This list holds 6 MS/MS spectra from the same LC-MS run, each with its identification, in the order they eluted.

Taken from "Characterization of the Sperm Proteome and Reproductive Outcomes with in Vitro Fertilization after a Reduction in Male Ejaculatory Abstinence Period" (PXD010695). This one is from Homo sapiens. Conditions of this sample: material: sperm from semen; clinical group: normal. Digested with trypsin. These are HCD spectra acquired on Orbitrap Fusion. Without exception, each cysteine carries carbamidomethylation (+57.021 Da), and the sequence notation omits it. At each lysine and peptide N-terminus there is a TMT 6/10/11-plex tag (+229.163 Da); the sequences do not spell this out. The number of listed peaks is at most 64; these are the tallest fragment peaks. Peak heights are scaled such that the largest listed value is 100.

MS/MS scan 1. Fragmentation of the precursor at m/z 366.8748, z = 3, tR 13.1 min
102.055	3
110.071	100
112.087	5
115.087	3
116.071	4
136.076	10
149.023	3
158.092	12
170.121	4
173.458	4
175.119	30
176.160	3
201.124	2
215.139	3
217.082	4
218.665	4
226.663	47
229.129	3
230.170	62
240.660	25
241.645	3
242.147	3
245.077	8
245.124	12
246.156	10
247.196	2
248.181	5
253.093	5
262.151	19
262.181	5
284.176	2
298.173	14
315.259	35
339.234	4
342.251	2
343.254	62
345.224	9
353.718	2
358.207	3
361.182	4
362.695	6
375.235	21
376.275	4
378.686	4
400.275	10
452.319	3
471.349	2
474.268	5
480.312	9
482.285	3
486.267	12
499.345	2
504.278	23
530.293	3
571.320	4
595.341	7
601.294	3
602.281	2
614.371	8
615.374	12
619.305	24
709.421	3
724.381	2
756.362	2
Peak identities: y1 175.119, y2 262.151, y3 375.235, y4 504.278, y5 619.305, y6 756.362, y6++ 378.686, b1 343.254, b2 480.312, b2++ 240.660, b3 595.341, b3++ 298.173, b4 724.381, b4++ 362.695, y1-NH3 158.092, y2-NH3 245.124, y3-NH3 358.207, y4-H2O 486.267, y5-H2O 601.294, y5-NH3 602.281, a1 315.259, a2 452.319, internal LS 201.124, internal DE-CO 217.082, internal DE 245.077, internal HD 253.093, E immonium 102.055, H immonium 110.071, R-NH3 immonium 112.087, tag ion 230.170
Ranking:
  IHDELSR [0.99]
Chemical formula: C44[13C]4H80N13[15N]O15 | Backbone bonds with an ion: 6 of 6 | Observed mass: 1097.603 Da
Probable co-eluting peptide: IGVDHVAR/3 at m/z 365.89, with y2 246.156, y3 345.224, b2 400.275, y4 482.285, b3 499.345, b4 614.371

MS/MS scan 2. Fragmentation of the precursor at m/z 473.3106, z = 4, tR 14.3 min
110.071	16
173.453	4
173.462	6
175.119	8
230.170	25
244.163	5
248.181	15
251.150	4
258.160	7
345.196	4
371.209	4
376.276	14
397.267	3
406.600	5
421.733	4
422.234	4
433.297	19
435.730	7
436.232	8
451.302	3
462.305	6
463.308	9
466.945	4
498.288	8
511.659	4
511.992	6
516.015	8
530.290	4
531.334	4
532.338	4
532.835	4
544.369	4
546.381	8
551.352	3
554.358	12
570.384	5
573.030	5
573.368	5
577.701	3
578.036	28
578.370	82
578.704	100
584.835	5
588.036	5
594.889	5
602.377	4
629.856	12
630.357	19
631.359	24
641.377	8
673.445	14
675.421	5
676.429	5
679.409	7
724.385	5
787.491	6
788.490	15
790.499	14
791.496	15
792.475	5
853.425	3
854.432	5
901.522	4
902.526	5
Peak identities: y1 376.276, y2 463.308, y4 673.445, y6++ 544.369, y7++ 594.889, y8+++ 516.015, b1 345.196, b5+++ 406.600, tag ion 230.170
Ranking:
  DKTGKPISK [0.90]
Chemical formula: C74[13C]16H156N16[15N]4O22 | Backbone bonds with an ion: 6 of 8 | Observed mass: 1889.213 Da

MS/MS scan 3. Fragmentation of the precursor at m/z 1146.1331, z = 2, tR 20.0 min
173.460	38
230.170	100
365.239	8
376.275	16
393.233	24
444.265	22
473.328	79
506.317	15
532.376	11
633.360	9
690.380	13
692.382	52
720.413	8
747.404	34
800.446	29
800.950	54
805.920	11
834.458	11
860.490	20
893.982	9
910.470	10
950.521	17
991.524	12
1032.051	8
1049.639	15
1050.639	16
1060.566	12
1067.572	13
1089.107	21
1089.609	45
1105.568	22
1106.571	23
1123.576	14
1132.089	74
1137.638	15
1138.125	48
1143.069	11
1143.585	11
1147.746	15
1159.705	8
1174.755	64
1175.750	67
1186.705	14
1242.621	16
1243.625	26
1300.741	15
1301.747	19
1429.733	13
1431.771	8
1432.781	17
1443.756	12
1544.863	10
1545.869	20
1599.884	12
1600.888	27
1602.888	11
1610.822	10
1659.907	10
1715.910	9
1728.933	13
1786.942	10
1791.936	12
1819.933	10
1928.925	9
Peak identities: y1 376.275, y2 473.328, y3 633.360, y4 690.380, y5 747.404, y6 860.490, y7 991.524, y8 1105.568, y9 1242.621, y10 1599.884, y10++ 800.446, b1 393.233, b2 506.317, b4 692.382, b5 1049.639, b6 1186.705, b7 1300.741, b8 1431.771, b9 1544.863, a1 365.239, tag ion 230.170, y10++ M+1 800.950, b5 M+1 1050.639, y8 M+1 1106.571, b7 M+1 1301.747
Ranking:
  YIADKHNMLGGCPK [0.99]
Chemical formula: C93[13C]12H170N23[15N]3O26S2 | Backbone bonds with an ion: 12 of 13 | Observed mass: 2290.252 Da

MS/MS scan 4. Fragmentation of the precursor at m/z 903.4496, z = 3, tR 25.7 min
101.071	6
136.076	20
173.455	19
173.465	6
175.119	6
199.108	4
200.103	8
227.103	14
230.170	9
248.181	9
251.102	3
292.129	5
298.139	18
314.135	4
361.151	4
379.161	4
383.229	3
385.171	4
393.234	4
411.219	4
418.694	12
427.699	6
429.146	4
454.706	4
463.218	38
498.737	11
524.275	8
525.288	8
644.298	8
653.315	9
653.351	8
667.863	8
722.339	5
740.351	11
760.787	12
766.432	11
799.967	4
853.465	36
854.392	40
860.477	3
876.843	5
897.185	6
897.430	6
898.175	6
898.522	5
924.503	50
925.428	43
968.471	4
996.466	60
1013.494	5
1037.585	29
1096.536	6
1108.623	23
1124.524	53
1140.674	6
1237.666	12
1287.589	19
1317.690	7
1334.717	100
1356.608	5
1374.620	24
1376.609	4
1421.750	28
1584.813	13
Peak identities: y1 175.119, y4 525.288, y5 653.351, y6 766.432, y7 853.465, y8 924.503, y9 1037.585, y10 1108.623, y11 1237.666, y12 1334.717, y12++ 667.863, y13 1421.750, y14 1584.813, b1 393.234, b2 524.275, b3 653.315, b4 740.351, b5 854.392, b6 925.428, b7 996.466, b8 1124.524, b9 1287.589, b10 1374.620, y12-NH3 1317.690, b4-H2O 722.339, b10-H2O 1356.608, a6 897.430, a7 968.471, a8 1096.536, internal PE-CO 199.108, internal AQ 200.103, internal PE 227.103, internal YS 251.102, internal QY 292.129, internal PEA 298.139, internal SPE 314.135, internal QYS-H2O 361.151, internal QYS 379.161, internal SPEA 385.171, Q immonium 101.071, Y immonium 136.076, tag ion 230.170
Ranking:
  YMESNAAQYSPEALASIQNHVR [0.99]
Chemical formula: C114[13C]4H183N32[15N]O38S | Backbone bonds with an ion: 19 of 21 | Observed mass: 2707.327 Da

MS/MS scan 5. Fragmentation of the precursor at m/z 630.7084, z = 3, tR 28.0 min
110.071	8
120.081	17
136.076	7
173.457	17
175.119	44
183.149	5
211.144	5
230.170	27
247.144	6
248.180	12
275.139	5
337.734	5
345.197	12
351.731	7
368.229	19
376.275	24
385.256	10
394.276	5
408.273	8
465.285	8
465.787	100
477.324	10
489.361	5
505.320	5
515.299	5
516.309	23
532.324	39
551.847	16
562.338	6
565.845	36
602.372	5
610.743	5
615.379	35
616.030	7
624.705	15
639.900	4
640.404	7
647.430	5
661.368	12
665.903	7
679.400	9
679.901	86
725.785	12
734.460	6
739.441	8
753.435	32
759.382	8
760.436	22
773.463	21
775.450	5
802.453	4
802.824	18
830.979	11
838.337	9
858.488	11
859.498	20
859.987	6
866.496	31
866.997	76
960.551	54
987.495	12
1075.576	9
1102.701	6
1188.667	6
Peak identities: y1 175.119, y3 385.256, y4 532.324, y5 661.368, y6 760.436, y7 859.498, y8 960.551, y9 1075.576, y10 1188.667, y11++ 773.463, b1 345.197, b2++ 351.731, b3++ 408.273, b4++ 465.787, b5++ 516.309, b6++ 565.845, b7++ 615.379, b8++ 679.901, b9++ 753.435, y3-NH3 368.229, y4-NH3 515.299, precursor-H2O+++ 624.705, internal PI-CO 183.149, internal PI 211.144, F immonium 120.081, tag ion 230.170
Ranking:
  DKLDTVVEFPIR [0.99]
Chemical formula: C81[13C]8H146N18[15N]2O24 | Backbone bonds with an ion: 10 of 11 | Observed mass: 1889.103 Da

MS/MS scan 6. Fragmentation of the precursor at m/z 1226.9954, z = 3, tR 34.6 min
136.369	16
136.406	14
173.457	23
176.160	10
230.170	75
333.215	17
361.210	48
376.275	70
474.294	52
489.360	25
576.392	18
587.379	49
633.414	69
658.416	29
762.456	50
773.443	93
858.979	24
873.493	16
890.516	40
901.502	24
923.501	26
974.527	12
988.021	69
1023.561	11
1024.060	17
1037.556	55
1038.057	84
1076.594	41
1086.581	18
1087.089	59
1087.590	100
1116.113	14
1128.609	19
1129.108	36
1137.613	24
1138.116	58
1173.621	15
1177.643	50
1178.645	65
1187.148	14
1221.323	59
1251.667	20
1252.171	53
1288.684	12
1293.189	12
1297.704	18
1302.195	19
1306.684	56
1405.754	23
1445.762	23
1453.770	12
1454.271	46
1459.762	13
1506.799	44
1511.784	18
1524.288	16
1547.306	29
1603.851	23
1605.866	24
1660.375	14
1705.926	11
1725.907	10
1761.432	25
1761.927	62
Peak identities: y1 376.275, y2 489.360, y3 576.392, y4 633.414, y5 762.456, y6 890.516, y7 1076.594, y8 1177.643, y9 1306.684, y10 1405.754, y11 1506.799, y12 1605.866, y21++ 1453.770, b1 361.210, b2 474.294, b3 587.379, b4 658.416, b5 773.443, b6 901.502, b8 1086.581, b9 1173.621, b11++ 858.979, b12++ 923.501, b13++ 988.021, b14++ 1037.556, b15++ 1087.089, b16++ 1137.613, b17++ 1187.148, b18++ 1251.667, b19++ 1302.195, y6-NH3 873.493, y9-H2O 1288.684, b16-H2O++ 1128.609, b16-NH3++ 1129.108, b17-NH3++ 1178.645, b19-H2O++ 1293.189, a1 333.215, precursor-NH3+++ 1221.323, tag ion 230.170, b14++ M+1 1038.057, b15++ M+1 1087.590, b16++ M+1 1138.116, b18++ M+1 1252.171
Ranking:
  MLLADQGQSWKEEVVTVETWQEGSLK [0.99]
Chemical formula: C156[13C]12H267N36[15N]3O50S | Backbone bonds with an ion: 23 of 25 | Observed mass: 3677.964 Da